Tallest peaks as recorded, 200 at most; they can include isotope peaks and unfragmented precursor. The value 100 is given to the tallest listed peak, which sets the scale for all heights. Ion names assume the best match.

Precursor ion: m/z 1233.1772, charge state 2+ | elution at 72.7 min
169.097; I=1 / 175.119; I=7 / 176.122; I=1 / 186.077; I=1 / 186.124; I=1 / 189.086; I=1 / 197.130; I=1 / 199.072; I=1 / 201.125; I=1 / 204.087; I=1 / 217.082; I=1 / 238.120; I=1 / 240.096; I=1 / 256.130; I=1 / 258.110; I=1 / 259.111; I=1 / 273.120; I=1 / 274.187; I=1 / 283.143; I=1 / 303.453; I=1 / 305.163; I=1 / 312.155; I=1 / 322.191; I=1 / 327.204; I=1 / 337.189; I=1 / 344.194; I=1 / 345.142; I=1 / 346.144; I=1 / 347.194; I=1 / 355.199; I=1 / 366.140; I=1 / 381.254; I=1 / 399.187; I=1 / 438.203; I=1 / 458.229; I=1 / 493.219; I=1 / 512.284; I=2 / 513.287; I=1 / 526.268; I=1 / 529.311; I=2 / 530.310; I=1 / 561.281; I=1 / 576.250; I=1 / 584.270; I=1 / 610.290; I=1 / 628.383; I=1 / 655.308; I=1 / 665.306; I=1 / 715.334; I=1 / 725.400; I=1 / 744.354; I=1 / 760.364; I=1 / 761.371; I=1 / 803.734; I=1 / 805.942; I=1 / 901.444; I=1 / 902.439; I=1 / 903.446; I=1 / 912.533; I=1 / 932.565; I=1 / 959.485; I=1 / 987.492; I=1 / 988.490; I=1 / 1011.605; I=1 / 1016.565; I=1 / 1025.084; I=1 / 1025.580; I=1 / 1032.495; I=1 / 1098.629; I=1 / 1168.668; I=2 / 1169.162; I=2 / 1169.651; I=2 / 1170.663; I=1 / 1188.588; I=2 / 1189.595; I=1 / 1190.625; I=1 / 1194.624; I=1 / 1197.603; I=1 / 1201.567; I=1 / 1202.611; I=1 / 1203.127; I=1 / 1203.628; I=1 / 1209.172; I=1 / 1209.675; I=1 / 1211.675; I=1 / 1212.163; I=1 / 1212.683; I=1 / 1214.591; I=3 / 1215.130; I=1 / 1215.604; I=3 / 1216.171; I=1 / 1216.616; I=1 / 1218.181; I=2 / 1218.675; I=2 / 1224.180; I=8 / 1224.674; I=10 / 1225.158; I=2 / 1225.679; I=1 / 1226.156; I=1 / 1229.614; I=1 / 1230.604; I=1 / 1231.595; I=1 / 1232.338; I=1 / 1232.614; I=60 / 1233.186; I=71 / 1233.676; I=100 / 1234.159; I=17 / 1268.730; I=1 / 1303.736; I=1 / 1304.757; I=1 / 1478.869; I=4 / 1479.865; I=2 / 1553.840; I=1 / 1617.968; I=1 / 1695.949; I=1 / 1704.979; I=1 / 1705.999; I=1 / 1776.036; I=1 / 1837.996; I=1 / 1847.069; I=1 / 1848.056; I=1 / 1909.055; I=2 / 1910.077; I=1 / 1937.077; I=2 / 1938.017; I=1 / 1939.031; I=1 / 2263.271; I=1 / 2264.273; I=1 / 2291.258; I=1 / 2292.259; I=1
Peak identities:
y1 +R: 175.119
y2 +V: 274.187
y5 +PAS: 529.311
y6 +V: 628.383
y9 +GLN: 912.533
y10 +V: 1011.605
y11 +S: 1098.629
y13 +VA: 1268.730
y15 +PL: 1478.869
y21^2: 1025.084
y24^2 +SLS: 1168.668
b2 +ES: 217.082
b8: 744.354
b10 +SR: 987.492
b12 +PL: 1197.603
b16: 1553.840
b17^2 +G: 805.942
b19 +LN: 1837.996
b20 +V: 1937.077
b24: 2291.258
y3-17: 344.194
y5-17: 512.284
y7-17: 725.400
y16-17: 1617.968
y17-17: 1704.979
y18-17: 1776.036
y19-17: 1847.069
y21-17^2: 1016.565
b2-18: 199.072
b3-18: 312.155
b4-18: 399.187
b6-18: 584.270
b7-18: 655.308
a2: 189.086
a20: 1909.055
precursor-18^2: 1224.180
precursor^2: 1233.186
int. PA: 169.097
int. VP: 197.130
int. SL: 201.125
int. PAS-18: 238.120
int. PAS: 256.130
int. SGQ: 273.120
int. LNV: 327.204
int. VPAS: 355.199
int. PLVA: 381.254
y1 13C: 176.122
y5-17 13C: 513.287
y5 13C: 530.310
b10 13C: 988.490
y21^2 13C: 1025.580
y24^2 13C: 1169.162
precursor-18^2 13C: 1224.674
y15 13C: 1479.865
b24 13C: 2292.259
Matches: {"ESLSGQAASRPLVASVGLNVPASVR": 0.99}
Modifications: none | Formula: C105H181N33O35 | Calculated monoisotopic mass: 2464.3398 Da | Precursor error: +0.0 ppm | Explained intensity: 38% | Source protein: Cytochrome b-c1 complex subunit Rieske, mitochondrial (UQCRFS1, A0ABI7W692) | Protein positions: 53-77 | Species: Felis catus | Precursor neutral mass: 2464.340 Da

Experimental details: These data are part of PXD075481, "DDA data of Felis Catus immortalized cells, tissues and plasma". The material is from Felis catus. The sample: material: brain tissue; health: healthy. The peptides result from digestion with trypsin. Mass spectrometer: Q Exactive HF. Fragmentation method: HCD.